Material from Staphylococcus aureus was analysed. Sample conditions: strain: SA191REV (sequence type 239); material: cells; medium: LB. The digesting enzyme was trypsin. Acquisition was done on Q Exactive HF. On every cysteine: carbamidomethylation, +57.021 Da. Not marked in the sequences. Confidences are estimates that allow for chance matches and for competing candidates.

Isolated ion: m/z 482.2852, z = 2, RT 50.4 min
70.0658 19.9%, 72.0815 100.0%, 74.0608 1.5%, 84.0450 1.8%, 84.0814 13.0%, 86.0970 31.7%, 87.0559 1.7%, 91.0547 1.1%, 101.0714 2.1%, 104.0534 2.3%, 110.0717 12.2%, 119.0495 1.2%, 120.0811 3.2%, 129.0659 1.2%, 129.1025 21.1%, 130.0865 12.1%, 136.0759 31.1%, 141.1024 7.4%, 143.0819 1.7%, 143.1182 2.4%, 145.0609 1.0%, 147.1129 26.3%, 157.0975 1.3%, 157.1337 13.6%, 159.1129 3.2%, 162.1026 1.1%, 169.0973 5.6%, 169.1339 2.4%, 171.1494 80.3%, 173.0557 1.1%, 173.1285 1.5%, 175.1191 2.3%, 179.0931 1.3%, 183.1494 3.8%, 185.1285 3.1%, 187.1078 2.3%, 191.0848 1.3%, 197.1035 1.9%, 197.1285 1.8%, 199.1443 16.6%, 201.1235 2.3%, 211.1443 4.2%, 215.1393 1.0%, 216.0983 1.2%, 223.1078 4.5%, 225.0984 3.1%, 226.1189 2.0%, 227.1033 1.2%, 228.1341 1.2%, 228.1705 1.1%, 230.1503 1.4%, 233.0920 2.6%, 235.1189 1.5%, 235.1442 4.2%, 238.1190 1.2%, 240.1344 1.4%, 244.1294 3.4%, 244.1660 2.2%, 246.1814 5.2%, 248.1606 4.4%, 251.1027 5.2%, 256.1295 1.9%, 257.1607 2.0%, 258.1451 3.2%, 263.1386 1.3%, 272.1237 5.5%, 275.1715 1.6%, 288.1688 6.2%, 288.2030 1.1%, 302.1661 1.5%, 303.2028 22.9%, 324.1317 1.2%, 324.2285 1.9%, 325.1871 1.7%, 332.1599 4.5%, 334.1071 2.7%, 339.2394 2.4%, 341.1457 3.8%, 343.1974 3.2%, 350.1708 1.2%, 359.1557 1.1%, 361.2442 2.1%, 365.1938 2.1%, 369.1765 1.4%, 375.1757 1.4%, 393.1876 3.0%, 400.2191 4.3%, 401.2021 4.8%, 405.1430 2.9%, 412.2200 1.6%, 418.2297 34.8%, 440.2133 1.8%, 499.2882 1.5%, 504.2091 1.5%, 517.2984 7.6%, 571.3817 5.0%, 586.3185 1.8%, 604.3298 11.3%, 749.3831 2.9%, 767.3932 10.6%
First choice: PASHPILTK (confidence 0.75)
Assigned peaks: immonium P = 70.0658; immonium T = 74.0608; immonium K-17 = 84.0814; immonium L/I = 86.0970; immonium H = 110.0717; y1-18 = 129.1025; y1-17 = 130.0865; a2 = 141.1024; y1 = 147.1129; b2 = 169.0973; a3 = 228.1341; y2-18 = 230.1503; b3-18 = 238.1190; y2 = 248.1606; b3 = 256.1295; b6(2+) = 302.1661; internal-PIL = 324.2285; y3 = 361.2442; a4 = 365.1938; b4-18 = 375.1757; b4 = 393.1876; y5 = 571.3817